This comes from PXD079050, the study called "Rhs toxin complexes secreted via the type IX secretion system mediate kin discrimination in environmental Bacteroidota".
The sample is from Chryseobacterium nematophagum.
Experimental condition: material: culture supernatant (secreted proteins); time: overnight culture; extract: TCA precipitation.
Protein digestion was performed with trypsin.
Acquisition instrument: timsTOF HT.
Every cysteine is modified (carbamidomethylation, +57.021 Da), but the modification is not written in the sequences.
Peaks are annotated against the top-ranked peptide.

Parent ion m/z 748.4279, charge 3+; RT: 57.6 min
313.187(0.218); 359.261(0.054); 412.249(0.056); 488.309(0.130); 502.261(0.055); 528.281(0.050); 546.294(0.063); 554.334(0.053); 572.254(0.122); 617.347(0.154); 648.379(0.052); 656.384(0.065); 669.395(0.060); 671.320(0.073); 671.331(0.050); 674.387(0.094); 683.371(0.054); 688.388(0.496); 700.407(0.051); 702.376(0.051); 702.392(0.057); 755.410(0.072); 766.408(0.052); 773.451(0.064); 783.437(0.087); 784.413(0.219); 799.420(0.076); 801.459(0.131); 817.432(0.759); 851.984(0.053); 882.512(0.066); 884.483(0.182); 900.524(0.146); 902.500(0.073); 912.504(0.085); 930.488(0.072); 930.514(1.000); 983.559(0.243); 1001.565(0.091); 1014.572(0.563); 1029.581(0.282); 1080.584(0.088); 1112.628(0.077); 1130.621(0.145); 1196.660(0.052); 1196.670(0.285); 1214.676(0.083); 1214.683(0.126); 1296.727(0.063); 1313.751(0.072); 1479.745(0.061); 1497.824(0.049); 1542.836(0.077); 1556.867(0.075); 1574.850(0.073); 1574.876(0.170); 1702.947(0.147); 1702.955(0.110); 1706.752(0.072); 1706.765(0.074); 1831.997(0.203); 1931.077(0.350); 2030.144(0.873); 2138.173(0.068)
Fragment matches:
359.261 y3
488.309 y4
617.347 y5
688.388 y6
817.432 y7
930.514 y8
1029.581 y9
1130.621 y10
1574.876 y14
1702.955 y15
851.984 y15^2
1831.997 y16
1931.077 y17
2030.144 y18
313.187 b3
412.249 b4
669.395 b6
1014.572 b9
1214.676 b11
1313.751 b12
799.420 y7-H2O
912.504 y8-H2O
1112.628 y10-H2O
1556.867 y14-H2O
1196.670 b11-H2O
1296.727 b12-NH3
648.379 b12-H2O^2
546.294 internal-PFTVT
Ranking: {"NVVVEKPFTVTVLEAEELVK": "confident, 99%"}
Mods: none
Molecular formula: C103H171N23O32
Monoisotopic mass: 2242.2461 Da
Error: +7.0 ppm
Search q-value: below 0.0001
Measured neutral mass: 2242.262 Da